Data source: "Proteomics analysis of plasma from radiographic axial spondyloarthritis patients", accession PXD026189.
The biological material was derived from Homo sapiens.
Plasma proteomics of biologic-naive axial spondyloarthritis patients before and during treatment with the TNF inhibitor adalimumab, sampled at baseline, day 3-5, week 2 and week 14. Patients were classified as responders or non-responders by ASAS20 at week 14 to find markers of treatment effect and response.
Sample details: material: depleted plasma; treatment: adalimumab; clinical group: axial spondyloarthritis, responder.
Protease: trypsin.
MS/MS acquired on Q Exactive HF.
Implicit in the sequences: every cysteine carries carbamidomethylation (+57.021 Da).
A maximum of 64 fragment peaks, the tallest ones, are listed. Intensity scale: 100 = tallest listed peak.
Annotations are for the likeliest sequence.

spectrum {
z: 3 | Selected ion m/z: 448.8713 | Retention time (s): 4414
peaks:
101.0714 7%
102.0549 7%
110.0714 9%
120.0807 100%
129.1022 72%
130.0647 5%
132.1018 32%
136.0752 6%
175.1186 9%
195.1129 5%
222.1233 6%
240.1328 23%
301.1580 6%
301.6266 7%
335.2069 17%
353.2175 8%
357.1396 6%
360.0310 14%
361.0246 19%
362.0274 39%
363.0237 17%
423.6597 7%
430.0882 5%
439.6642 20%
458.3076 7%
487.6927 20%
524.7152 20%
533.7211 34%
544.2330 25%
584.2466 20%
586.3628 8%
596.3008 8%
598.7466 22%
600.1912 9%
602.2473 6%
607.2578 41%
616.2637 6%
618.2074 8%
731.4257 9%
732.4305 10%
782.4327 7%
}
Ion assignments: y1 = 132.1018, y5 = 602.2473, b9^2 = 533.7211, b10^2 = 607.2578, y5-H2O = 584.2466, b2-H2O = 240.1328, b3-H2O = 353.2175, b5-H2O = 596.3008, b7-H2O^2 = 439.6642, b9-H2O^2 = 524.7152, b10-NH3^2 = 598.7466, a1 = 102.0549, Q immonium = 101.0714, F immonium = 120.0807
Suggested sequence: EKLQDEDLGFL with a calcium ion in place of two protons (+37.947 Da); the site is not settled
Estimated probability: 0.35
Other candidates: other (0.65)